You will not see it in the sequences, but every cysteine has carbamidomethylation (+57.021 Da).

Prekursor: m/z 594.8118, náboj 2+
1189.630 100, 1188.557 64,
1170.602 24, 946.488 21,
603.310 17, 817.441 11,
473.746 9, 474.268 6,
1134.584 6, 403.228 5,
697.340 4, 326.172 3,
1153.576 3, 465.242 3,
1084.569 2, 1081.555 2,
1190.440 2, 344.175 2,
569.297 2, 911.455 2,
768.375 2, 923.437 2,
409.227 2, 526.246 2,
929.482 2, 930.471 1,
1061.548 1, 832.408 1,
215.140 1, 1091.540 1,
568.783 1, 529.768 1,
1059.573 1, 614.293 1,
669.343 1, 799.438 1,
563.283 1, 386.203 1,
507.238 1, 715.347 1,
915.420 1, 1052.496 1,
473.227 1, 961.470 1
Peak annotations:
- y(7), 946.49
- y(5), 603.31
- y(6), 817.44
- y(7)++, 473.75
- y(4), 474.27
- y(3), 403.23
- b(5)-H2O, 697.34
- a(3), 344.18
- b(6)-H2O, 768.38
- y(6)++, 409.23
- a(2), 215.14
- y(8), 1059.57
- y(6)-H2O, 799.44
- y(3)-NH3, 386.20
- b(5), 715.35
- internal-EK(+86.04)E, 473.23
Likeliest peptide: EIEK(+86.04)EAQQK (probable, 90%)
Monoisotopic mass: 1187.6034 Da
Precursor mass error: +4.8 ppm
Source protein: Leucine--tRNA ligase, cytoplasmic (Lars1, Q8BMJ2)
Organism: Mus musculus
Observed mass: 1187.609 Da
Order not shown by the fragments: Q7-K9

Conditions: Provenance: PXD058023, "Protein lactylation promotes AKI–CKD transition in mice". Material from Mus musculus was analysed. The protease here was trypsin. Acquisition instrument: timsTOF Pro. Fragment peaks have been charge-reduced to 1+ wherever their charge could be determined.